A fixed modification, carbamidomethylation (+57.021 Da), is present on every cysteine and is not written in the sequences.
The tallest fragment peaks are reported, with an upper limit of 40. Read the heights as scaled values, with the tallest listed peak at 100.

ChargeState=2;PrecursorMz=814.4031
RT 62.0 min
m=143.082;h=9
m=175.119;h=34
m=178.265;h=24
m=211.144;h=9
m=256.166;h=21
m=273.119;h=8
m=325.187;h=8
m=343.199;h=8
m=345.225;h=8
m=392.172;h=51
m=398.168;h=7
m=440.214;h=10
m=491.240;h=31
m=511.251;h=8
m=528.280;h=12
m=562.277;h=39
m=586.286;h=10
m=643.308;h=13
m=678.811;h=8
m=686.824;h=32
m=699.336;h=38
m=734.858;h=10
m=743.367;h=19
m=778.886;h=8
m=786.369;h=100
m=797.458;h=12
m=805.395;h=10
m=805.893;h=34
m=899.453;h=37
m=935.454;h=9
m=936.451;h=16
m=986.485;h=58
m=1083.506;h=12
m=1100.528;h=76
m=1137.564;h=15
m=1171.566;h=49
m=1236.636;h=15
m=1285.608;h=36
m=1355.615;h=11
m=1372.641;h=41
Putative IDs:
  AALSNANSISHAVGCR: 99%
Modifications: only the fixed ones; Monoisotopic mass: 1626.7896 Da; Share of listed intensity explained: 90%; Bond coverage: 14 of 15; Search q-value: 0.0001; Source protein: Beta-D-glucoside glucohydrolase (bglSf, Q2JYH3); Protein positions: 364-379; Taxon: Rhizobium etli; Stretches of unproven order: G14-C15
Marked peaks: b_2 = 143.082, y_1 = 175.119, b_3 = 256.166, SNA internal = 273.119, b_4-H2O = 325.187, b_4 = 343.199, y_3 = 392.172, b_5-NH3 = 440.214, y_4 = 491.240, b_6-NH3 = 511.251, b_6 = 528.280, y_5 = 562.277, y_11^2 = 586.286, y_12^2 = 643.308, y_13^2 = 686.824, y_6 = 699.336, y_14-NH3^2 = 734.858, y_14^2 = 743.367, y_15^2 = 778.886, y_7 = 786.369, p-H2O^2 = 805.395, p-NH3^2 = 805.893, y_8 = 899.453, y_9 = 986.485, y_10-NH3 = 1083.506, y_10 = 1100.528, b_12 = 1137.564, y_11 = 1171.566, b_13 = 1236.636, y_12 = 1285.608, y_13-NH3 = 1355.615, y_13 = 1372.641

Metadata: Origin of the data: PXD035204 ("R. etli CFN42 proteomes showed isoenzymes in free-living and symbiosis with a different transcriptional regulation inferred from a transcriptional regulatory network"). The sample analysed here came from Rhizobium etli CFN 42. Peptides were generated by digestion with trypsin. The instrument was LTQ, and the fragmentation method was HCD.